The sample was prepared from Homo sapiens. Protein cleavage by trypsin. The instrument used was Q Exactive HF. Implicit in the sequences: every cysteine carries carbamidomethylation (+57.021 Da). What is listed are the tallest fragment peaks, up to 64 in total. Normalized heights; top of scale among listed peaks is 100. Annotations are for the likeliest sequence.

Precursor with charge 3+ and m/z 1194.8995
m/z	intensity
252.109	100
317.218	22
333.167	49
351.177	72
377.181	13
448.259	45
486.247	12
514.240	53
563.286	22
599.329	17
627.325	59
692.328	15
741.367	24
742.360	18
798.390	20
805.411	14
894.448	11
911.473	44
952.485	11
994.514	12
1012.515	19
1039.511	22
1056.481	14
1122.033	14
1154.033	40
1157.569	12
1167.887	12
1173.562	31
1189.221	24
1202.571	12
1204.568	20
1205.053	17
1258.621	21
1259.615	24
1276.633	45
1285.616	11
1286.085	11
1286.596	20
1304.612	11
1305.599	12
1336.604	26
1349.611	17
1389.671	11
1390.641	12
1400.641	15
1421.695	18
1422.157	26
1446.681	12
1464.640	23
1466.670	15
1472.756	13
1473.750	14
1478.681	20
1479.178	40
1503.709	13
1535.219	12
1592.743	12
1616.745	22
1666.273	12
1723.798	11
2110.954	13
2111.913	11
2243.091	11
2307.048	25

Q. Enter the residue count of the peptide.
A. 31 residues in total.

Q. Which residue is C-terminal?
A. Lysine, K.

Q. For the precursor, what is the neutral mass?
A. Neutral mass = 3 × (m/z − 1.00728) = 3581.677 Da.

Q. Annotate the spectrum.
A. 317.218 is y3+, 448.259 is y4+, 563.286 is y5+, 692.328 is y6+, 805.411 is y7+, 952.485 is y8+, 1039.511 is y9+, 1202.571 is y10+, 1349.611 is y11+, 1464.640 is y12+, 1592.743 is y13+, 2307.048 is y20+, 1154.033 is y20++, 1286.085 is y22++, 1336.604 is y23++, 1478.681 is y26++, 1535.219 is y27++, 1616.745 is y28++, 1666.273 is y29++, 252.109 is b2+, 351.177 is b3+, 514.240 is b4+, 627.325 is b5+, 741.367 is b6+, 798.390 is b7+, 911.473 is b8+, 1012.515 is b9+, 1276.633 is b11+, 1472.756 is b13+, 1285.616 is y11-CH4SO+, 1400.641 is y12-CH4SO+, 1122.033 is y20-CH4SO++, 1304.612 is y23-CH4SO++, 1446.681 is y26-CH4SO++, 333.167 is b3-H2O+, 894.448 is b8-NH3+, 994.514 is b9-H2O+, 1157.569 is b10-H2O+, 1258.621 is b11-H2O+, 1259.615 is b11-NH3+, 486.247 is a4+, 599.329 is a5+, 1173.562 is precursor-CH4SO+++, 1189.221 is precursor-NH3+++, 377.181 is internal NVY, 1286.596 is y22++ isotope, 1473.750 is b13+ isotope, 1479.178 is y26++ isotope

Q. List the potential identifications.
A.
#1 HNVYINGITYTPVSSTNEKDM[Oxidation]YSFLEDMGLK: 99%

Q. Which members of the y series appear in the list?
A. y3, y4, y5, y6, y7, y8, y9, y10, y11, y12, y13, y20, y22, y23, y26, y27, y28 and y29.